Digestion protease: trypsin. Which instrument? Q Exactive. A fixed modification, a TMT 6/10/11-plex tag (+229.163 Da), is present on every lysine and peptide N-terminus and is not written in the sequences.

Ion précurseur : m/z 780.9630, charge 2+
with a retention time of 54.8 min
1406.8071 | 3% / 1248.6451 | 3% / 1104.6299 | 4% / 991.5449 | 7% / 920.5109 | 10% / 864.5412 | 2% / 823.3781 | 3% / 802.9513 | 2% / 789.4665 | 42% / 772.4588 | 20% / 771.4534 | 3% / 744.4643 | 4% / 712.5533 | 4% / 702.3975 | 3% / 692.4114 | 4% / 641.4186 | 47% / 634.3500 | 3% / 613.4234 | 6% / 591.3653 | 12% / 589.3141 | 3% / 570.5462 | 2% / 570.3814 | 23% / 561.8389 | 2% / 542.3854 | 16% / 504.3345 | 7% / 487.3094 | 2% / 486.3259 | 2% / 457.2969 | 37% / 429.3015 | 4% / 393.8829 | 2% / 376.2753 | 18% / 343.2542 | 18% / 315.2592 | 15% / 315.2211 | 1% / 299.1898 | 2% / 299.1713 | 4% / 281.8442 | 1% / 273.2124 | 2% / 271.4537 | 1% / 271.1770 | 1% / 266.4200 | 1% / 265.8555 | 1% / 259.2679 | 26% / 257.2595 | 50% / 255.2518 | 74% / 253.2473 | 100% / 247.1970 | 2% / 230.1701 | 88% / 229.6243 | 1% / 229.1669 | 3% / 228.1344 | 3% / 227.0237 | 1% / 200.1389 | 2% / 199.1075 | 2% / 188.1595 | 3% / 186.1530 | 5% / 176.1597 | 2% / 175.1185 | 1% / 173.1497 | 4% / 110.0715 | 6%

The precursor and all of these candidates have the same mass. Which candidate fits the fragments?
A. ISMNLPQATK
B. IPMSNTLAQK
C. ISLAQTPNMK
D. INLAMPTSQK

D fits best. Matched b and y ion counts: 2 for A, 3 for B, 2 for C and 13 for D.

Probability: 0.99
Identified fragments:
199.1075 internal PT
200.1389 internal NL-CO
228.1344 internal NL
230.1701 cleaved tag
299.1713 internal NLA
315.2592 a1
343.2542 b1
376.2753 y1
429.3015 a2
457.2969 b2
486.3259 y2-H2O
487.3094 y2-NH3
504.3345 y2
542.3854 a3
570.3814 b3
591.3653 y3
613.4234 a4
641.4186 b4
692.4114 y4
744.4643 a5
771.4534 y5-H2O
772.4588 b5
789.4665 y5
920.5109 y6
991.5449 y7
1104.6299 y8